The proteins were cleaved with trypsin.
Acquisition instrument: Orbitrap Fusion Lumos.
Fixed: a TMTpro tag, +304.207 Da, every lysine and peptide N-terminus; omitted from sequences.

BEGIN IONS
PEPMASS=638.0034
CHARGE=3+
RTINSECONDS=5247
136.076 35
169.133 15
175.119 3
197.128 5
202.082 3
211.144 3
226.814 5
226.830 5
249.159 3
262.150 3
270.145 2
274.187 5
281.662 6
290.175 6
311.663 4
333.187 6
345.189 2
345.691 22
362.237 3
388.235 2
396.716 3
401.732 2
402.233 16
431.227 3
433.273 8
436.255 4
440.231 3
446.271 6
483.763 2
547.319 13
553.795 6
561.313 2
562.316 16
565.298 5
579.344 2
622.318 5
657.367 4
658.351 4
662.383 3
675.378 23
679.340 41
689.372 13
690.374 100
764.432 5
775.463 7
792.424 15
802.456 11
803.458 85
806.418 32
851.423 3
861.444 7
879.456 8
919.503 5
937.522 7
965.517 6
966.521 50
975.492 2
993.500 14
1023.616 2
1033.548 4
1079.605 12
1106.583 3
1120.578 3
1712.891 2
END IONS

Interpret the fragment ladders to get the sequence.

Precursor m/z 638.0034 at 3+ works out to 1910.988 Da neutral mass.

y ladder, starting at 19.018 for water plus a proton, read from the C-terminus:
y1 175.119: +156.101 = R
y2 262.150: +87.031 = S
y3 333.187: +71.037 = A
y4 446.271: +113.084 = L/I
y5 547.319: +101.048 = T
y6 675.378: +128.059 = Q
y7 806.418: +131.040 = M
y8 919.503: +113.085 = L/I
y9 1033.548: +114.045 = N
y10 1120.578: +87.030 = S
Step from the last y ion to MH+: 791.42 = a gap, left open

b series from the N-terminal end, starting value H+ (1.007):
b1 436.255: +435.248 = M with the terminal +304.21
b2 565.298: +129.043 = E
b3 622.318: +57.020 = G
b4 679.340: +57.022 = G
b5 792.424: +113.084 = L/I
b6 879.456: +87.032 = S
b7 993.500: +114.044 = N
b8 1106.583: +113.083 = L/I

The matched peptide is MEGGLSNLMQTLASR, calculated mass 1910.988 Da. Note that the steps do not separate L from I.

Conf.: confident, 99%
Fragment matches: 175.12 (y(1)) | 262.15 (y(2)) | 333.19 (y(3)) | 436.26 (b(1)) | 446.27 (y(4)) | 547.32 (y(5)) | 565.30 (b(2)) | 622.32 (b(3)) | 657.37 (y(6)-H2O) | 658.35 (y(6)-NH3) | 675.38 (y(6)) | 679.34 (b(4)) | 764.43 (a(5)) | 792.42 (b(5)) | 806.42 (y(7)) | 861.44 (b(6)-H2O) | 879.46 (b(6)) | 919.50 (y(8)) | 975.49 (b(7)-H2O) | 993.50 (b(7)) | 1033.55 (y(9)) | 1106.58 (b(8)) | 1120.58 (y(10))